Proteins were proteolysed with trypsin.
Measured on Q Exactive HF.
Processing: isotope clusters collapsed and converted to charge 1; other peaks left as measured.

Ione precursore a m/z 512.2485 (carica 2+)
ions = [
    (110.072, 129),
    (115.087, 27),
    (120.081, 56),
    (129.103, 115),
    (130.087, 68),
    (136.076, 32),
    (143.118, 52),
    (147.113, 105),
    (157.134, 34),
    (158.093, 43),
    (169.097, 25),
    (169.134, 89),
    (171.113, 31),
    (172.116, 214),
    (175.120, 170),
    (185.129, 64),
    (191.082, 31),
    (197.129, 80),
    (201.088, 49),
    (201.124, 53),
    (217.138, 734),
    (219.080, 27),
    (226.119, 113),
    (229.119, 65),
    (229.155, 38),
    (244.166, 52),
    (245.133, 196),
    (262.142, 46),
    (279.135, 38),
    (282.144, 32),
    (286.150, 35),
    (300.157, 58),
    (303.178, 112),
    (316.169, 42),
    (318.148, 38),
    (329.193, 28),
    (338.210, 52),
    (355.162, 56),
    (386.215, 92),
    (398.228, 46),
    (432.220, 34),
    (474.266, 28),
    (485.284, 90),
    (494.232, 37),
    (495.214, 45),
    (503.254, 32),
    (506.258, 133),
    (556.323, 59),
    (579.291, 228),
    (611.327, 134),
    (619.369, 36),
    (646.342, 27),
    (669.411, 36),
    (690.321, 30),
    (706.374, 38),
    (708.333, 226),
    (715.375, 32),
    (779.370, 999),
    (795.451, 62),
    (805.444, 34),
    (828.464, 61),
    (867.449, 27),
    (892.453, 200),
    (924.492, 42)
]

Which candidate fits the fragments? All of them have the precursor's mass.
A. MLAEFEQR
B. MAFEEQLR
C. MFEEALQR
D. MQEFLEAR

A - MLAEFEQR. Count of matched b and y ions: 9 for A, 2 for B, 3 for C and 2 for D.

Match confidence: almost certain, 99%
Fragment matches:
175.120,y(1)
303.178,y(2)
432.220,y(3)
579.291,y(4)
708.333,y(5)
779.370,y(6)
892.453,y(7)
245.133,b(2)
316.169,b(3)
158.093,y(1)-NH3
286.150,y(2)-NH3
690.321,y(5)-H2O
217.138,a(2)
157.134,int. LA-CO
185.129,int. LA
201.088,int. AE
120.081,imm F